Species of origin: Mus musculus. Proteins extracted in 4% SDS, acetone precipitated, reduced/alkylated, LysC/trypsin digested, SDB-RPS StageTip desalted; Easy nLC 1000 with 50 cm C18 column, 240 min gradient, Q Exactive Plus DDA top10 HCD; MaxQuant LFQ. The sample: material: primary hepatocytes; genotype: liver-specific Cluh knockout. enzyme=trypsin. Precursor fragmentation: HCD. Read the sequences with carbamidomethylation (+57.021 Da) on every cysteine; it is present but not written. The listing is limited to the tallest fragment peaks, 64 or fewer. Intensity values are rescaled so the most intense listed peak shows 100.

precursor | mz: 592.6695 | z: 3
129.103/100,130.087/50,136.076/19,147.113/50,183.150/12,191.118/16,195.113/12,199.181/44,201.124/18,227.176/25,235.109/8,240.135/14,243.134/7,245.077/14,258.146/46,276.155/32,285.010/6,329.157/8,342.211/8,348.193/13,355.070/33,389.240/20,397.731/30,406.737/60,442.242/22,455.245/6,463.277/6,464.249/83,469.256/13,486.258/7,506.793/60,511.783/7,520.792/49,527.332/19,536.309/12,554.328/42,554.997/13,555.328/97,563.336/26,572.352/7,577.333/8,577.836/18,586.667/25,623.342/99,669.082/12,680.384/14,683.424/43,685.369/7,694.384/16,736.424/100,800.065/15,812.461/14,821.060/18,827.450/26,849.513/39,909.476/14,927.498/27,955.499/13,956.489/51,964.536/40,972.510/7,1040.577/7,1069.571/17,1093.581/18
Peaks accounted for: y1 at 147.113, y2 at 276.155, y3 at 389.240, y4 at 536.309, y5 at 623.342, y6 at 736.424, y7 at 849.513, y8 at 964.536, y9 at 1093.581, y14(3+) at 554.328, b3 at 329.157, b4 at 442.242, b5 at 555.328, b6 at 683.424, b6(2+) at 342.211, b7 at 812.461, b7(2+) at 406.737, b8 at 927.498, b8(2+) at 464.249, b9 at 1040.577, b9(2+) at 520.792, b10(2+) at 577.333, b12(2+) at 694.384, y1-H2O at 129.103, y1-NH3 at 130.087, y2-H2O at 258.146, b7-H2O(2+) at 397.731, b8-H2O at 909.476, b8-H2O(2+) at 455.245, b9-H2O(2+) at 511.783, a5 at 527.332, precursor-H2O(3+) at 586.667, IL-CO internal at 199.181, LS internal at 201.124, IL internal at 227.176, SF internal at 235.109, LE internal at 243.134, ED internal at 245.077, LSF internal at 348.193, LKED internal at 486.258
Putative IDs:
1) DGRILKEDILSFLEK | 99%
Modified residues: none | Calculated mass: 1774.9829 Da | Intensity explained: 75% | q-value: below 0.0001 | Protein match: Lipoamide acyltransferase component of branched-chain alpha-keto acid dehydrogenase complex, mitochondrial (Dbt, P53395) | Position in protein: 197-211 | Residues whose order the peaks leave open: G2-R3